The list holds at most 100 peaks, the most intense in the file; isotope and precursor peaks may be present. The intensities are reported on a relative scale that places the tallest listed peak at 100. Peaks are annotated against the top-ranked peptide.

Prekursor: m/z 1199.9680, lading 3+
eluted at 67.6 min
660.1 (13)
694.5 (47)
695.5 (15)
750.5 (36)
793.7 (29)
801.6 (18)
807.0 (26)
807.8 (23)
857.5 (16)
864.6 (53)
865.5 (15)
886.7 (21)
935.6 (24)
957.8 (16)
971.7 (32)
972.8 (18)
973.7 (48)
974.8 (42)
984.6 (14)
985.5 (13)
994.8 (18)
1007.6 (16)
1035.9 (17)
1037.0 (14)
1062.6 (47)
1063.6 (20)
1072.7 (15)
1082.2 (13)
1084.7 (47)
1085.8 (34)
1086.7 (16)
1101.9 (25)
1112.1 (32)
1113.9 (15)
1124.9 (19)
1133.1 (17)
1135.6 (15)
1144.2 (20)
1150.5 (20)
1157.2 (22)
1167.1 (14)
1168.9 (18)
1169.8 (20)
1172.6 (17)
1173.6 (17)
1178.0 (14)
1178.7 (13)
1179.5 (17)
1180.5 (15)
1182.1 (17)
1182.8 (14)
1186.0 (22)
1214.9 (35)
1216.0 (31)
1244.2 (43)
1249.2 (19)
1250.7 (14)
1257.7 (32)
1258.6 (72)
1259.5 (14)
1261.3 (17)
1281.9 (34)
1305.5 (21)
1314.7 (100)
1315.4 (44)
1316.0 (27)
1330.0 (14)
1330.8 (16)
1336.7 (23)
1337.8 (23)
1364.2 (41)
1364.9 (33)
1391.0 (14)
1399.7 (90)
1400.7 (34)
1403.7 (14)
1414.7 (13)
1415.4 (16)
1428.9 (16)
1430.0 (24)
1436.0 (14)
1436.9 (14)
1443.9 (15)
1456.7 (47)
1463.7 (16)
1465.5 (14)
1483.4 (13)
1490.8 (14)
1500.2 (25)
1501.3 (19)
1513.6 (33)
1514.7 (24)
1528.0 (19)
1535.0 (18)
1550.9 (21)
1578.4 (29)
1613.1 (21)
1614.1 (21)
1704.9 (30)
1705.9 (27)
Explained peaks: y14²⁺ 750.5, b7 801.6, y8 886.7, b9 971.7, b9+i 972.8, y9 973.7, b10 1084.7, y10 1101.9, b22²⁺ 1135.6, y21²⁺ 1150.5, b11 1186.0, y11 1214.9, y11+i 1216.0, y24²⁺ 1257.7, b13-H2O 1281.9, y12 1330.0, y26²⁺ 1364.2, y27²⁺ 1399.7, b14 1428.9, y14 1500.2, y14+i 1501.3, y29²⁺ 1513.6, b15 or b29²⁺ 1528.0, y15 1613.1, y15+i 1614.1
Proposed sequence: KAMLEDIAVLTGGEVITEDLGLDLKSTQIAQLGR
P(correct): 99%
Theoretical neutral mass: 3596.9335 Da
Backbone bonds with an ion: 15 of 33
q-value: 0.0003
From protein: Chaperonin GroEL (groEL, P28598)
Location: 284-317
Observed mass: 3596.882 Da
Stretches of unproven order: K1-E5, D6-I7, V15-D19, G21-L22, T27-R34

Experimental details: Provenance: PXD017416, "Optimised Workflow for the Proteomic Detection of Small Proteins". The sample derives from Bacillus subtilis subsp. subtilis str. 168. Sample conditions: strain: 168 trp+; material: cells (intracellular proteins); extract: Arg-C digest; method: LTQ Orbitrap Elite, CID. MS2 fragmentation method: CID. Fragments were measured at unit resolution, so match them within 0.5 m/z.